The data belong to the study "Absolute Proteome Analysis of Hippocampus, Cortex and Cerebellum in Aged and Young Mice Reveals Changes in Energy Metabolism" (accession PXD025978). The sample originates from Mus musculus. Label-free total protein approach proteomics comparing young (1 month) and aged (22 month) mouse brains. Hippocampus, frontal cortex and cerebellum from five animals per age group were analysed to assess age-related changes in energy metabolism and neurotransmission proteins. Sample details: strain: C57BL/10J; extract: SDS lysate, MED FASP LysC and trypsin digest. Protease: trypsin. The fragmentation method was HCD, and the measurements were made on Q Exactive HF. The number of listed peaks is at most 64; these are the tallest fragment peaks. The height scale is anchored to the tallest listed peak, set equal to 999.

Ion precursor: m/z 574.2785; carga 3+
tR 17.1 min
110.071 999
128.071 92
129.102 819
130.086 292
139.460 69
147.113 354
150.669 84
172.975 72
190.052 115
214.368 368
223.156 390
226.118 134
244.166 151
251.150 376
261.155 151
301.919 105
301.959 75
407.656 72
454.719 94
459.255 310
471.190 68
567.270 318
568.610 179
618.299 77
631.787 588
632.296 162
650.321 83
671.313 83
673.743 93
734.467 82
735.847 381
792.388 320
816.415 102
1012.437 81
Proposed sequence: HLEQRDEPQEPTNK (confidence 0.99)
Modified residues: none; Molecular formula: C71H113N23O27; Monoisotopic mass: 1719.8176 Da; Explained intensity: 75%; Cleavages seen: 8 of 13; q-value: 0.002; Neutral mass: 1719.814 Da; Order not fixed by the main ion series: Q4-E7, P8-Q9, P11-T12
Peak assignments: 110.071 [immonium H], 129.102 [y1-H2O], 631.787 [b10++], 223.156 [a2], 735.847 [y12++], 251.150 [b2], 147.113 [y1], 792.388 [y13++], 567.270 [b9++], 459.255 [y4], 130.086 [y1-NH3], 568.610 [precursor-NH3+++], 261.155 [y2], 226.118 [PQ internal], 454.719 [b7++], 671.313 [y11++]